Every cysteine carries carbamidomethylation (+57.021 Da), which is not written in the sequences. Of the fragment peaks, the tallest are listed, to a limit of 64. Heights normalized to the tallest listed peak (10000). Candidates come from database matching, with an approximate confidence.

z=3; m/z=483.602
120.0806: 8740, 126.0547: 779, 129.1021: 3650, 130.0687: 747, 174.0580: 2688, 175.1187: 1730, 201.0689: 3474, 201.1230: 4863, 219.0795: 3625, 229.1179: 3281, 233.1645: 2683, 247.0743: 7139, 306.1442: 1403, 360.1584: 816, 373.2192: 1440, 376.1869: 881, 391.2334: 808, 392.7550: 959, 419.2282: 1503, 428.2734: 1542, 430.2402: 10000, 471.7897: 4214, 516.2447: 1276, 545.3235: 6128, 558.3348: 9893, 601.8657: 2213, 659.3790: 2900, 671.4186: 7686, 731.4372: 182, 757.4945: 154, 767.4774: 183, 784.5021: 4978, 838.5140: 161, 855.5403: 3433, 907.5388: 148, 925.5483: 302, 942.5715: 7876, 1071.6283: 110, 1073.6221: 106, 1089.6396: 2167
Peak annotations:
  120.08 imm. F
  175.12 y1
  201.12 internal DL-28
  219.08 a2
  229.12 internal DL
  247.07 b2
  306.14 internal FSA
  360.16 b3
  373.22 y3
  376.19 internal DLF
  392.76 y7^2
  419.23 internal LFSA
  428.27 y8^2
  430.24 y4
  471.79 y9^2
  545.32 y10^2
  558.33 y5
  601.87 y11^2
  659.38 y12^2
  671.42 y6
  767.48 y7-17
  784.50 y7
  838.51 y8-17
  855.54 y8
  925.55 y9-17
  942.57 y9
  1071.63 y10-18
  1089.64 y10
Top hit: MDLFSALIKGPTR (0.99)
Molecular formula: C65H109N17O18S | Monoisotopic mass: 1447.7857 Da | Explained intensity: 86% | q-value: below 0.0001 | Protein: (E3-independent) E2 ubiquitin-conjugating enzyme (UBE2O, Q9C0C9) | Location: 982-994 | Organism: Homo sapiens | Observed mass: 1447.784 Da

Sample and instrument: The sample analysed here came from Homo sapiens. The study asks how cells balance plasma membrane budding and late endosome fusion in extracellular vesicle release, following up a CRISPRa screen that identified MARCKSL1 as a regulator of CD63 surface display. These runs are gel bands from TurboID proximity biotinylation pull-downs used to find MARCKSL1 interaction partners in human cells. The protein sample was treated with trypsin for digestion. The method of fragmentation was HCD.